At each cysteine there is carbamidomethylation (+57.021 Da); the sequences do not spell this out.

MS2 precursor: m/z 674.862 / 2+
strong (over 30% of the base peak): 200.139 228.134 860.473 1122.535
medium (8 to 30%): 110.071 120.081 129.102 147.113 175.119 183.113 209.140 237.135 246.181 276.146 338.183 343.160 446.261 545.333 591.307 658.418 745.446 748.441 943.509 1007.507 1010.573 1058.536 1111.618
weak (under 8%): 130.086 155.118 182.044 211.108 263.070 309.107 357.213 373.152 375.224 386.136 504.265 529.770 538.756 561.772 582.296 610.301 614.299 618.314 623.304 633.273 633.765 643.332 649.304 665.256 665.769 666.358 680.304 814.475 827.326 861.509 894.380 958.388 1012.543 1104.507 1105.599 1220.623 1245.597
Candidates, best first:
1) KDEDIYSPILR (probable)
Chemical formula: C60H97N15O20
Theoretical neutral mass: 1347.7034 Da
Share of listed intensity explained: 5%
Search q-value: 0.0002
Observed mass: 1347.709 Da
Marked peaks:
748.441,y6
175.119,y1
861.509,y7
1220.623,y10
666.358,precursor-NH3++
1105.599,y9
Looks chimeric with: NLDM(+15.99)DSIVAEVK, charge 2, m/z 675.33; its peaks: y1 147.113, b2 228.134, y2 246.181, b3 343.160, y3 375.224, y4 446.261, y5 545.333, y6 658.418, y7 745.446, y8 860.473, y9 1007.507, y10 1122.535

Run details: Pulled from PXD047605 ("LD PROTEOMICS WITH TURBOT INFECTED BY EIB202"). Sampled organism(s): Scophthalmus maximus. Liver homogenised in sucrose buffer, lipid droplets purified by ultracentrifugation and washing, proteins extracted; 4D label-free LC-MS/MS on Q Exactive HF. Sample conditions: material: liver lipid droplets; time: 48 hours post-injection; treatment: PBS injection (control). Proteins were proteolysed with trypsin. Tandem mass spectra were obtained on Q Exactive HF by means of HCD fragmentation.